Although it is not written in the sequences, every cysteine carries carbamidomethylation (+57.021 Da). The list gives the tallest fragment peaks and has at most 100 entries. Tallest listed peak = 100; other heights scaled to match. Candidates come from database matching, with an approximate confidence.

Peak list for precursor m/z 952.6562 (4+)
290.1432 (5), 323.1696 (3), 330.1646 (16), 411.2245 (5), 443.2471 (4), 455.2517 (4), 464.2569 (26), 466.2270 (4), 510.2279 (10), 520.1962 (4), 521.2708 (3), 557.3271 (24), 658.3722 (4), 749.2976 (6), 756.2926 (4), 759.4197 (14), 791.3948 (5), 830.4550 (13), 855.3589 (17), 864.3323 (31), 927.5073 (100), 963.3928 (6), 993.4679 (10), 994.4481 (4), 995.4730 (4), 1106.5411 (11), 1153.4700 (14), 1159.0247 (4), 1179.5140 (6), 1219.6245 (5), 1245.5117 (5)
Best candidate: GHDLSPLASDILTNTS[+79.9663]GS[+79.9663]M[+15.9949]DEGDDYLPATTPALEK
Assignment confidence: 25%
Other possibilities: GHDLSPLASDILTNT[+79.9663]SGS[+79.9663]M[+15.9949]DEGDDYLPATTPALEK (confidence 10%); GHDLSPLASDILTNT[+79.9663]S[+79.9663]GSM[+15.9949]DEGDDYLPATTPALEK (confidence 10%); GHDLSPLASDILT[+79.9663]NTS[+79.9663]GSM[+15.9949]DEGDDYLPATTPALEK (confidence 10%)
Localization is not certain.
Observed mass: 3806.596 Da
Matched peaks, assuming the first: 557.33 is y5 | 658.37 is y6 | 759.42 is y7 | 830.46 is y8 | 927.51 is y9 | 464.26 is y9²⁺ | 510.23 is b5 | 791.39 is b8 | 1106.54 is b11 | 1219.62 is b12 | 443.25 is y4-NH3 | 455.25 is y9-H2O²⁺ | 411.22 is PALE internal

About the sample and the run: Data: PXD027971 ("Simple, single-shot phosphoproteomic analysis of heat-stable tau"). The study covers Macaca mulatta and Rattus norvegicus. The protease here was trypsin. Acquisition was done on Q Exactive.